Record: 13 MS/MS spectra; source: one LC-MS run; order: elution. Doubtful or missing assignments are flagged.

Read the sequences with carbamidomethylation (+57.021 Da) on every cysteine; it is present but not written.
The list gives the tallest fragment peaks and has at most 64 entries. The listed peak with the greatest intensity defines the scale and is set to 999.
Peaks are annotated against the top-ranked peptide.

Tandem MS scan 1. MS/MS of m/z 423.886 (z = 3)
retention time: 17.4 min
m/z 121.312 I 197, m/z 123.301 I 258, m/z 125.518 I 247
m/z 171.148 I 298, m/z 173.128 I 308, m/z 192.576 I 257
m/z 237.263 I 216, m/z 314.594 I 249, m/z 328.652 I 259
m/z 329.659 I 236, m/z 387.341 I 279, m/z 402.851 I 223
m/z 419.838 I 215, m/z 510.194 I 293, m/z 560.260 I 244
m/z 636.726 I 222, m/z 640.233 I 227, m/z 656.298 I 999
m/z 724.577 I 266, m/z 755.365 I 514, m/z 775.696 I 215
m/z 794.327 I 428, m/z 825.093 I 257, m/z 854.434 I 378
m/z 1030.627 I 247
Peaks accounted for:
y6++: 328.652
y6: 656.298
y7: 755.365
y8: 854.434
Call: NTTVVVGGEEHK
How sure: 0.90
Theoretical neutral mass: 1268.6361 Da; Bond coverage: 3 of 11

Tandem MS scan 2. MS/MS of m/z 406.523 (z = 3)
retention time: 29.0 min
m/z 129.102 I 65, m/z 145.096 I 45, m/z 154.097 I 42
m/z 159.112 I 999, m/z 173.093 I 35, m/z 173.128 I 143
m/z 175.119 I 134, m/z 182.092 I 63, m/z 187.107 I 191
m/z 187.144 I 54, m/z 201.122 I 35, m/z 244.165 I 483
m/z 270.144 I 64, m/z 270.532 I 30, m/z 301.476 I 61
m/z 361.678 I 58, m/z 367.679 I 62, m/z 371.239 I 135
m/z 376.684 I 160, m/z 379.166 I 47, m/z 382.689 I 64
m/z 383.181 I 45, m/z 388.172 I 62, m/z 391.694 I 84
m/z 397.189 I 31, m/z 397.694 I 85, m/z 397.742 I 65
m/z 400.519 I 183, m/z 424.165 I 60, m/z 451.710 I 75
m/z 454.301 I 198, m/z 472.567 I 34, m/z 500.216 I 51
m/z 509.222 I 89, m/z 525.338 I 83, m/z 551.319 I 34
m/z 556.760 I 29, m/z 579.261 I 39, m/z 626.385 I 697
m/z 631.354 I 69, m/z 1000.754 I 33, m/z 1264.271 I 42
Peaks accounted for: no ion series assigned
Call: none found

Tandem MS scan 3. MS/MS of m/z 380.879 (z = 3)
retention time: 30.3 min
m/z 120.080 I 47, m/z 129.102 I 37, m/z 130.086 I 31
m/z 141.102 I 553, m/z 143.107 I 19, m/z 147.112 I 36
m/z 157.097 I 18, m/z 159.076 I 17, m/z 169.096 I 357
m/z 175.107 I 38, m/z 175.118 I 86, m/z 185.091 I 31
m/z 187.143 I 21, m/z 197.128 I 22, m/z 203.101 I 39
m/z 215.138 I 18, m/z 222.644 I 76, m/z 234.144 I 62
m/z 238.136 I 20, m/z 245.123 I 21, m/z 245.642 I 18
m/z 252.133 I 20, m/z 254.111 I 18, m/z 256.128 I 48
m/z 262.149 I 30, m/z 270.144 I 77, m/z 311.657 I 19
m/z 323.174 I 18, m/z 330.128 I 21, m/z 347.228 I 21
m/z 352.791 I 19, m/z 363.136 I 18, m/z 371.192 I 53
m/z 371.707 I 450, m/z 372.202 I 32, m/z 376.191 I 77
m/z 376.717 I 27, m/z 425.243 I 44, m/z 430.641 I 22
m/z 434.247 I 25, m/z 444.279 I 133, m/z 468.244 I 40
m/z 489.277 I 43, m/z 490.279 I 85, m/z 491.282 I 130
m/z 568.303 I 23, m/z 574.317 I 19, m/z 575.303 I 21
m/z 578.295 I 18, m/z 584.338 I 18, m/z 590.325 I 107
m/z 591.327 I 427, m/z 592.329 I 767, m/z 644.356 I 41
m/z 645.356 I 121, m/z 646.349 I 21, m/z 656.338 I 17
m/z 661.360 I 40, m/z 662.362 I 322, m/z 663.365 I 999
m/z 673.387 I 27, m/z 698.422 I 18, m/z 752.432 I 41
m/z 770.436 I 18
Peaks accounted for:
y1-H2O: 129.102
y1-NH3: 130.086
y1: 147.112
a2: 175.107
b2-H2O: 185.091
b2: 203.101
y4++: 222.644
y2: 234.144
b3-H2O: 256.128
y3: 347.228
b4: 371.192
y8-H2O++: 376.717
y9-H2O++: 425.243
y9++: 434.247
y4: 444.279
b5: 468.244
b7-H2O: 578.295
y6-H2O: 584.338
y7: 673.387
y8-H2O: 752.432
y8: 770.436
Call: TTAPPAGTPLSK
How sure: 0.90
Theoretical neutral mass: 1139.6186 Da; Bond coverage: 8 of 11

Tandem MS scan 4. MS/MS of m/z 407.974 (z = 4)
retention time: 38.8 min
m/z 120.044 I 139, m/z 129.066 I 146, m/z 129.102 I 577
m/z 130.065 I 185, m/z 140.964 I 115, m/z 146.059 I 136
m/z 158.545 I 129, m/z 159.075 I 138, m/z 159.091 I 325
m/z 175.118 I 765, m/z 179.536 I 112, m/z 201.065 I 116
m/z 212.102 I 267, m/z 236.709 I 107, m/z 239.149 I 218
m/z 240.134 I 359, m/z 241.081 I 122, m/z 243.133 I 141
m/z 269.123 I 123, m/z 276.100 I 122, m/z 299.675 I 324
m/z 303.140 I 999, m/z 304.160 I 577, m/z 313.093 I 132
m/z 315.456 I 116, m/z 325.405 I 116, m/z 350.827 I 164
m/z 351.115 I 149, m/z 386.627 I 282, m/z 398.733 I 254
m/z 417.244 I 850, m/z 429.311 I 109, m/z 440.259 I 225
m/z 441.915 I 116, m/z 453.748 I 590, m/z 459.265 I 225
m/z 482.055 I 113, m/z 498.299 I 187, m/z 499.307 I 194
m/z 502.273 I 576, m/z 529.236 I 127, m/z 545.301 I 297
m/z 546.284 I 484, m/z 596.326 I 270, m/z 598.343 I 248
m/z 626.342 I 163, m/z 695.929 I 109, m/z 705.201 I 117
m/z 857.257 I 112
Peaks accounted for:
imm W: 159.091
y1: 175.118
b2-NH3: 239.149
b4: 440.259
y8++: 453.748
y4: 459.265
y9++: 502.273
y5: 596.326
a5: 598.343
b5: 626.342
Call: VRPSWPPNVHANVR
How sure: 0.90
Theoretical neutral mass: 1627.8695 Da; Bond coverage: 6 of 13

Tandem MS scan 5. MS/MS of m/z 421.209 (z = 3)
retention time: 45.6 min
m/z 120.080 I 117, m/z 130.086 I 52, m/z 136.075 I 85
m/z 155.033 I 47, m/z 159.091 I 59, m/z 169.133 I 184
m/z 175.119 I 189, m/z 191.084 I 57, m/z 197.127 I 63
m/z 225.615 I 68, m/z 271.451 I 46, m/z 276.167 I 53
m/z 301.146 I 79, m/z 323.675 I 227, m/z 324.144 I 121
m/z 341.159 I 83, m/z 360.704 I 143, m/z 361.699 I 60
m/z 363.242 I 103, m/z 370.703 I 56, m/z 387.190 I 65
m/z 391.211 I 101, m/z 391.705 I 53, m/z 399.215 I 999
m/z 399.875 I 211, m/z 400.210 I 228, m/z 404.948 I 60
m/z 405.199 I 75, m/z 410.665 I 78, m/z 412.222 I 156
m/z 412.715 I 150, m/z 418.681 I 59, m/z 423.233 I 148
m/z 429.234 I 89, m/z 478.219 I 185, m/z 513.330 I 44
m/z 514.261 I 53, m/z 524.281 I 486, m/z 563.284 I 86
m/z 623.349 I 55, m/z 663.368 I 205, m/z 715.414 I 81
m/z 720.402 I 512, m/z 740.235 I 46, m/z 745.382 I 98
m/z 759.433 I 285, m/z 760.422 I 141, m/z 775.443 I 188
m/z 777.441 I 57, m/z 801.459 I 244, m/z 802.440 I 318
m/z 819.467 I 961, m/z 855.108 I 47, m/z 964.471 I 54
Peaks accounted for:
imm F: 120.080
imm W: 159.091
y1: 175.119
a2: 191.084
y2: 276.167
b3-CH4SO: 341.159
y6++: 360.704
precursor-CH4SO+++: 399.875
precursor-CH4SO+++ M+1: 400.210
y3: 423.233
y7++: 429.234
b4-CH4SO: 478.219
y4: 524.281
y5: 623.349
y6: 720.402
Call: M(ox)AWHPVTFTR
How sure: 0.98
Theoretical neutral mass: 1260.6074 Da; Bond coverage: 7 of 9

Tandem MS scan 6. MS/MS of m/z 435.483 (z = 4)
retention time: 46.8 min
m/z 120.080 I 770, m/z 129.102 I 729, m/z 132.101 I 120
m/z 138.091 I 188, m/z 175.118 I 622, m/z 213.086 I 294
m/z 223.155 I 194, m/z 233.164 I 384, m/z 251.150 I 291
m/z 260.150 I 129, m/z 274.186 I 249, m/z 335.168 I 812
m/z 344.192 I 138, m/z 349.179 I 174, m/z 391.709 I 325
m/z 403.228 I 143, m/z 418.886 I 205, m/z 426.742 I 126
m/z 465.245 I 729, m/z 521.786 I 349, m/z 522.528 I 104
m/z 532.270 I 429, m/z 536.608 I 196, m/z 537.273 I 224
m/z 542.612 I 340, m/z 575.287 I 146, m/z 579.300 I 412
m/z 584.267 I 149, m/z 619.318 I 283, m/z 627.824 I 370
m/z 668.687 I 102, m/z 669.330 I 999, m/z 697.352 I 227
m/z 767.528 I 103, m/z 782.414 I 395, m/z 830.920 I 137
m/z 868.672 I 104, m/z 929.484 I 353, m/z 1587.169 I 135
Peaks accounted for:
imm F: 120.080
y1: 175.118
PD internal: 213.086
IH-CO internal: 223.155
IH internal: 251.150
y2: 274.186
y5++: 335.168
b6++: 349.179
y6++: 391.709
y3: 403.228
y10+++: 418.886
y7++: 465.245
y8++: 521.786
y4: 532.270
y13+++: 542.612
y9++: 579.300
y10-NH3++: 619.318
y10++: 627.824
y5: 669.330
b6: 697.352
y6: 782.414
y7: 929.484
Call: IKNEPDIFIHEEVR
How sure: 0.99
Theoretical neutral mass: 1737.9050 Da; Bond coverage: 11 of 13

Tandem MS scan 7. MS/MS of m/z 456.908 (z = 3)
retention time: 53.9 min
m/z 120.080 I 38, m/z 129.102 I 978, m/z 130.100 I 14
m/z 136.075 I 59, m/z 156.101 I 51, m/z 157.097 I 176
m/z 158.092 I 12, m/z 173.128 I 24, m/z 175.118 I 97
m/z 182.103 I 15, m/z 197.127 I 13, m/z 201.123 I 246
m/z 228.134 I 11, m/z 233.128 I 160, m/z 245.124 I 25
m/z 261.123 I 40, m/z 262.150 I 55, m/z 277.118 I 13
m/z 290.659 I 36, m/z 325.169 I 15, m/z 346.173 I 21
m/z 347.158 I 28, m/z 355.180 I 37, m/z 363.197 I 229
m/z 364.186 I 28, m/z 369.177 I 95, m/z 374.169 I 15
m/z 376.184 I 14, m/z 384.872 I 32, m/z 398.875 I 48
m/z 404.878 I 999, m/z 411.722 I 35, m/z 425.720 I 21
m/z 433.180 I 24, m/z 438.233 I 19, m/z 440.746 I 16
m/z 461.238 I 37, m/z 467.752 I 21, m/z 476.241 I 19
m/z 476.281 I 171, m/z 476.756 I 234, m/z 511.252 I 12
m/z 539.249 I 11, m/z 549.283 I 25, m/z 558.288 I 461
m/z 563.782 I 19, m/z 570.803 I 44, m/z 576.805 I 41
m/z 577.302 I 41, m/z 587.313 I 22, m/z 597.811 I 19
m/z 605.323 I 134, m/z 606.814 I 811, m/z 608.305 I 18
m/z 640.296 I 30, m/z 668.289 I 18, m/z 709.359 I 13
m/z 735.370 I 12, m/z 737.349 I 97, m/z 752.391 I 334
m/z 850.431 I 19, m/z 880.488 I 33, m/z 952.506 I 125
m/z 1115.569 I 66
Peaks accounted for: no ion series assigned
Call: no reliable match

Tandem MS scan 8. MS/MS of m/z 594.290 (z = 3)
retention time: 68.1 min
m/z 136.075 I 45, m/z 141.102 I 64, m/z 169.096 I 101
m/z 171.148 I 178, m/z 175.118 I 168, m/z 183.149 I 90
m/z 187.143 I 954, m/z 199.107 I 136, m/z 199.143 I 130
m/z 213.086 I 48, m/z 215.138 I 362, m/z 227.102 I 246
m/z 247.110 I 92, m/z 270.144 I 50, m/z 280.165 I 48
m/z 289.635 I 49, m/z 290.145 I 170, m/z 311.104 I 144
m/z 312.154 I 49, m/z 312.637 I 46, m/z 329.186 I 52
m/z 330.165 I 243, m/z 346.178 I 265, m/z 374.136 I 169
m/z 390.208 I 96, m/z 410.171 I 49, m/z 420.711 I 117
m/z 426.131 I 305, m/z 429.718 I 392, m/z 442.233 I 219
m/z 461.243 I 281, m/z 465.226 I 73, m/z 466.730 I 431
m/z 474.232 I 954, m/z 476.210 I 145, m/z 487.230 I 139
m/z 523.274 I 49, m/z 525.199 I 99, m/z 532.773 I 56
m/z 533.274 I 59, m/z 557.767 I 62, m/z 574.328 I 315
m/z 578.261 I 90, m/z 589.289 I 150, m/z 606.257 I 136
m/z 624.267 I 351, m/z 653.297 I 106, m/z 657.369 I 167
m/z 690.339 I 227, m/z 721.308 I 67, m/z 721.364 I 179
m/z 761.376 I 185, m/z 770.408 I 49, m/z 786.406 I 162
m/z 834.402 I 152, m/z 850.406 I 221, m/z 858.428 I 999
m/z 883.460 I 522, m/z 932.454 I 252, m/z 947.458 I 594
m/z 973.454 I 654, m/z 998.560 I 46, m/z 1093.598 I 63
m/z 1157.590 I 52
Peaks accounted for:
imm Y: 136.075
a2: 171.148
y1: 175.118
b2: 199.143
b3: 346.178
PEM(ox) internal: 374.136
y3: 390.208
VM(ox)Y internal: 410.171
M(ox)YD internal: 426.131
y8-CH4SO++: 442.233
y4: 461.243
y8-H2O++: 465.226
y8++: 474.232
VM(ox)YD internal: 525.199
y5: 574.328
b5-H2O: 606.257
b5: 624.267
y6-CH4SO: 657.369
y6: 721.364
b7-CH4SO: 770.408
y7-CH4SO: 786.406
b7: 834.402
y7: 850.406
y8-CH4SO: 883.460
y8: 947.458
y10-CH4SO: 1093.598
y10: 1157.590
Call: VVM(ox)YDPLPEM(ox)LANTR
How sure: 0.99
Theoretical neutral mass: 1779.8535 Da; Bond coverage: 10 of 14

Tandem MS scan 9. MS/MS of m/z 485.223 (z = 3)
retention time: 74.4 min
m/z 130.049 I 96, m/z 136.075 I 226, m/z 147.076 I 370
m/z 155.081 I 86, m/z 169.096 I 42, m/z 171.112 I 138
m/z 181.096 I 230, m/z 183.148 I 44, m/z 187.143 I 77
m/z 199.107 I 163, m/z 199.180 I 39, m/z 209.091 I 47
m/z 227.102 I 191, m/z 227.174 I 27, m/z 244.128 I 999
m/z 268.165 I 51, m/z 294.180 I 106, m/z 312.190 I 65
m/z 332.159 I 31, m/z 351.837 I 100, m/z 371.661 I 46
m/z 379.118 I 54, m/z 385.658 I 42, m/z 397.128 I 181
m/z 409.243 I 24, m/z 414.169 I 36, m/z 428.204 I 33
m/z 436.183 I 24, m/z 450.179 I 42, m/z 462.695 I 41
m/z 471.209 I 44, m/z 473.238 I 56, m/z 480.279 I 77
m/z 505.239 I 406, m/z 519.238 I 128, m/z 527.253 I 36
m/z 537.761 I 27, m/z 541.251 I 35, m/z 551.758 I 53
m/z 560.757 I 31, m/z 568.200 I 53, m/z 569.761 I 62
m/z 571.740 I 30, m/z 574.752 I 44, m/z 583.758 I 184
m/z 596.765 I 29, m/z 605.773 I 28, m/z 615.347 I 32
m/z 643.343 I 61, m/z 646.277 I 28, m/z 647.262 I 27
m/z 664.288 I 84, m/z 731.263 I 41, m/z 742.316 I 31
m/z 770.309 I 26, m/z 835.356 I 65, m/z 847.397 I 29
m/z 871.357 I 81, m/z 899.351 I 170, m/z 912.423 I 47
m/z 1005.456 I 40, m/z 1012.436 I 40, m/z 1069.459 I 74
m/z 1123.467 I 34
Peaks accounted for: no ion series assigned
Call: no confident match

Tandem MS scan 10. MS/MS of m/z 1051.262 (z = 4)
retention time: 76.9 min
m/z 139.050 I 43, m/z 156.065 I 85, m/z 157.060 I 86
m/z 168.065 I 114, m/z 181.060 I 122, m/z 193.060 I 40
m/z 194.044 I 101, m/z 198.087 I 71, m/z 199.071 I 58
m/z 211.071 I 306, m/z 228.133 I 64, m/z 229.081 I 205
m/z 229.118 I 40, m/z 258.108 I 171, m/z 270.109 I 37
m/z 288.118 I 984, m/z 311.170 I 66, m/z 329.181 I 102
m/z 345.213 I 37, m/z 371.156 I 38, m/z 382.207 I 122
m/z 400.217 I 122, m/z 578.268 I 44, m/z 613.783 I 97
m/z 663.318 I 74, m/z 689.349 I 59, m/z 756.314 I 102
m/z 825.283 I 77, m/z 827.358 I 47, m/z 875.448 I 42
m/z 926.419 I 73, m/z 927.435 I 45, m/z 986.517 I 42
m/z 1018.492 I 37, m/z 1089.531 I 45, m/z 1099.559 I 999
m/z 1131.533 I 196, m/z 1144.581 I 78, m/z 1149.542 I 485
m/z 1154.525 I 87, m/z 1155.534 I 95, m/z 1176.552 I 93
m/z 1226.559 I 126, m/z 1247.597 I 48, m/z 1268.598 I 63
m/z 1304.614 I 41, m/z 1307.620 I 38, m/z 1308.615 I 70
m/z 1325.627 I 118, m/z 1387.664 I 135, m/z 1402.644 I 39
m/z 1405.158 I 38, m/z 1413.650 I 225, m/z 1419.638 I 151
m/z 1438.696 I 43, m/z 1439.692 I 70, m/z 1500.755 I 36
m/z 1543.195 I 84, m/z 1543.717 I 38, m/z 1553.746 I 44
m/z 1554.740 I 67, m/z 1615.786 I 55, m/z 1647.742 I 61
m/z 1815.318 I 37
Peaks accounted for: no ion series assigned
Call: unidentified

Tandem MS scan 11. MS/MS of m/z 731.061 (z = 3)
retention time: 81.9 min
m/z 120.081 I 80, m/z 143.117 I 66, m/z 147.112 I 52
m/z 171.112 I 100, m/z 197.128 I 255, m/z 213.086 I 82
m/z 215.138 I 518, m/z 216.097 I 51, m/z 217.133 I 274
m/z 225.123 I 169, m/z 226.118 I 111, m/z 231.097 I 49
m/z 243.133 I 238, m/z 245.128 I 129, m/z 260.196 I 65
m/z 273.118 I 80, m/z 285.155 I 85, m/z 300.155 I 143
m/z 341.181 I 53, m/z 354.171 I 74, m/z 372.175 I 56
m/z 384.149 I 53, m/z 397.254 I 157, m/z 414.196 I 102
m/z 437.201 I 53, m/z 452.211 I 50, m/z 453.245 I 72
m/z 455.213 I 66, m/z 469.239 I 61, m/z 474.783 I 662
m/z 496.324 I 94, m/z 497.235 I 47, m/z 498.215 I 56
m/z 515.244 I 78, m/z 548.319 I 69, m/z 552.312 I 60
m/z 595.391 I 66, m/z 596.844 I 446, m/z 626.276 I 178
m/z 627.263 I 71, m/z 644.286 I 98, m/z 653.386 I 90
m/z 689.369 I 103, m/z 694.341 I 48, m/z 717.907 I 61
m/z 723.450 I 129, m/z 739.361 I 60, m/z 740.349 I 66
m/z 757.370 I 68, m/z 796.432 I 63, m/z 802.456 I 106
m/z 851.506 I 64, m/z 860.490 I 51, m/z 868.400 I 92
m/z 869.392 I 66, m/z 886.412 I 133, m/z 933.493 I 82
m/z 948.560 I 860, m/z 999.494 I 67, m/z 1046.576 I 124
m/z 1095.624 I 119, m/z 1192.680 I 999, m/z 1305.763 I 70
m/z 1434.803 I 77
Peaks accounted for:
imm F: 120.081
GI-CO internal: 143.117
y1: 147.112
GI internal: 171.112
ET-H2O internal: 213.086
a2: 215.138
TN internal: 216.097
PF-CO internal: 217.133
b2-H2O: 225.123
PQ internal: 226.118
ET internal: 231.097
b2: 243.133
PF internal: 245.128
y2: 260.196
TNG internal: 273.118
NGI internal: 285.155
GIE internal: 300.155
b3: 372.175
y3: 397.254
NGIE internal: 414.196
PQQV internal: 453.245
b4-H2O: 455.213
y8++: 474.783
y4: 496.324
y9++: 548.319
PQQVV internal: 552.312
y5: 595.391
y10++: 596.844
b6-H2O: 626.276
b6-NH3: 627.263
b6: 644.286
y11++: 653.386
PQQVVH internal: 689.369
y12++: 717.907
y6: 723.450
b7-H2O: 739.361
b7-NH3: 740.349
b7: 757.370
y7: 851.506
b8-H2O: 868.400
b8-NH3: 869.392
b8: 886.412
y8: 948.560
b9: 999.494
y9: 1095.624
y10: 1192.680
y11: 1305.763
y12: 1434.803
Call: ELETNGIEIPFPQQVVHIK
How sure: 0.99
Theoretical neutral mass: 2190.1685 Da; Bond coverage: 15 of 18

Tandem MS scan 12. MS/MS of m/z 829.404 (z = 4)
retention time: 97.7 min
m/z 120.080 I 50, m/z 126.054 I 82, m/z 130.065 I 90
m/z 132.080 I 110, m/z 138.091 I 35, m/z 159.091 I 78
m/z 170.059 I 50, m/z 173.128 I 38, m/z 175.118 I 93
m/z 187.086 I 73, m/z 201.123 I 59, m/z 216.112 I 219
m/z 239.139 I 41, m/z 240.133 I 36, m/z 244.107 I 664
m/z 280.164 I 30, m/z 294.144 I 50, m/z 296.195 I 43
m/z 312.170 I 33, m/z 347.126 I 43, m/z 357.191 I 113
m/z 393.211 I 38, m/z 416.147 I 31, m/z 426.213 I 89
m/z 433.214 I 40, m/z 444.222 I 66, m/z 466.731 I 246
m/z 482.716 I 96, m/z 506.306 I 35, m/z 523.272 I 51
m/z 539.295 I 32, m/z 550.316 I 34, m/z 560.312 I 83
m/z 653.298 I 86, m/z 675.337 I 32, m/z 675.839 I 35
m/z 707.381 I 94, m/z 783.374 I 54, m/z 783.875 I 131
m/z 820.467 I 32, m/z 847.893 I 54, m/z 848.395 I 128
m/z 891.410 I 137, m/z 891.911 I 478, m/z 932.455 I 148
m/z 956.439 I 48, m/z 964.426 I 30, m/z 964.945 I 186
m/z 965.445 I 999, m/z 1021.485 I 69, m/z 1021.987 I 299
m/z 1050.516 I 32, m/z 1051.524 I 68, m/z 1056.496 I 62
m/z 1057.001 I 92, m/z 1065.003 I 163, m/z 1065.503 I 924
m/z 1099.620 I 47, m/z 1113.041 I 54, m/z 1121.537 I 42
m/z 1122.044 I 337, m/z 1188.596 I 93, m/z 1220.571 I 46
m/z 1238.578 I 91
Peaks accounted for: no ion series assigned
Call: unidentified

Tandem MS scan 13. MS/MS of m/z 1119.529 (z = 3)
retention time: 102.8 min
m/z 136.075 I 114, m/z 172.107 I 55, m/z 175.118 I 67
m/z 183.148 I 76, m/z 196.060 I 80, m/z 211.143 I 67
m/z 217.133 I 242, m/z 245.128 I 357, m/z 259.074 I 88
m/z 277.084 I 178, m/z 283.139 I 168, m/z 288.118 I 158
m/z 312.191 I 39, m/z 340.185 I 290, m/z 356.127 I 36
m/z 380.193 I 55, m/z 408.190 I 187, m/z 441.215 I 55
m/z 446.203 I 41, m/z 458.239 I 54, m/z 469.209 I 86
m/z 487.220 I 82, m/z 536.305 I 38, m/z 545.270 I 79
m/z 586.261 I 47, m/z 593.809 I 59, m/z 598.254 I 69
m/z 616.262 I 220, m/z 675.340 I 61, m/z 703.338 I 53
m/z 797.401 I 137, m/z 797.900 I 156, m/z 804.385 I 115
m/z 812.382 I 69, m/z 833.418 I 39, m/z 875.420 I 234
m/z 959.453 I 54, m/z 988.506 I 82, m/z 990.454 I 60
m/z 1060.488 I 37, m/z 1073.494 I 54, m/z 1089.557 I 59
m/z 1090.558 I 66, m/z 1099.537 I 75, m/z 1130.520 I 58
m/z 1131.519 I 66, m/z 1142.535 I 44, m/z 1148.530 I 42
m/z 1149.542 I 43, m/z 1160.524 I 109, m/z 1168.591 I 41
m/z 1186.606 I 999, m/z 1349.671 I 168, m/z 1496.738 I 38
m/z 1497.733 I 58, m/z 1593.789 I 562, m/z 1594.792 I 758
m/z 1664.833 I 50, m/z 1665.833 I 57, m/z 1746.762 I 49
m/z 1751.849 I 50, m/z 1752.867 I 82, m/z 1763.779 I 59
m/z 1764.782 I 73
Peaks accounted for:
imm Y: 136.075
y1: 175.118
PL-CO internal: 183.148
PL internal: 211.143
PF-CO internal: 217.133
PF internal: 245.128
b2-H2O: 259.074
b2: 277.084
PGQ internal: 283.139
PTI internal: 312.191
PLE internal: 340.185
b3-H2O: 356.127
PFY internal: 408.190
FNSP internal: 446.203
PVFN internal: 458.239
b4-H2O: 469.209
b4: 487.220
PLEPV internal: 536.305
PVFNS internal: 545.270
y10++: 593.809
b5-H2O: 598.254
b5: 616.262
y11++: 675.340
y5: 703.338
y13++: 797.401
y13++ M+1: 797.900
y6: 804.385
b7: 812.382
y7: 875.420
b8: 959.453
y8: 988.506
b9: 1073.494
y9: 1089.557
y9 M+1: 1090.558
y20++: 1142.535
b10: 1160.524
y10-H2O: 1168.591
y10: 1186.606
y11: 1349.671
y12: 1496.738
y12 M+1: 1497.733
y13: 1593.789
y13 M+1: 1594.792
y14: 1664.833
y14 M+1: 1665.833
b16-NH3: 1746.762
y15: 1751.849
y15 M+1: 1752.867
b16: 1763.779
b16 M+1: 1764.782
Call: EM(ox)PLEPVFNSPGQYSAPFYPTIATTYTYR
How sure: 0.99
Theoretical neutral mass: 3355.5747 Da; Bond coverage: 19 of 28

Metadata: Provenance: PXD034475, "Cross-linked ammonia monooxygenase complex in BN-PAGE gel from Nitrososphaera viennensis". Organism of origin: Nitrososphaera viennensis EN76. Recorded for this sample: strain: EN76; material: membrane protein complex (ammonia monooxygenase band); treatment: DSSO cross-linking; medium: freshwater medium with ammonium chloride and pyruvate, continuous culture; extract: DDM membrane extract, BN-PAGE band 7. The proteins underwent trypsin digestion. The mass spectrometer used was Q Exactive HF, with HCD as the fragmentation method.